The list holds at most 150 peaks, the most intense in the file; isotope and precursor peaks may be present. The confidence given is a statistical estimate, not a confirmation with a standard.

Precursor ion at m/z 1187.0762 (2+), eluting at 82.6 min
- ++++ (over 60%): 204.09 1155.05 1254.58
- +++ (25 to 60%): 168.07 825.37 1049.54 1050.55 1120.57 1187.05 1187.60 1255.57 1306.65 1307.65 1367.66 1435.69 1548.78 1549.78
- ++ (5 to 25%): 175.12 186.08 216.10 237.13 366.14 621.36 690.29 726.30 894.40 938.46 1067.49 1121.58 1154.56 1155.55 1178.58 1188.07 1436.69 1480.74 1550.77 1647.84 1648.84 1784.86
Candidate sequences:
1. TSDN[Deamidated]GIHVLEWAPMAEGIYLR 80%
2. none of these 20%
Measured neutral mass: 2372.138 Da
Fragment annotation:
- 175.12: y1
- 237.13: internal HV
- 621.36: y5
- 726.30: b7
- 825.37: b8
- 938.46: b9
- 1049.54: y9
- 1050.55: y9+i
- 1067.49: b10
- 1120.57: y10
- 1121.58: y10+i
- 1306.65: y11
- 1307.65: y11+i
- 1435.69: y12
- 1436.69: y12+i
- 1548.78: y13
- 1549.78: y13+i
- 1647.84: y14
- 1648.84: y14+i

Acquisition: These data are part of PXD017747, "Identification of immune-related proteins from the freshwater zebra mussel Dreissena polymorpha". Sample source (organism): Dreissena polymorpha. The peptides come from proteins digested with trypsin. Instrument = Q Exactive HF.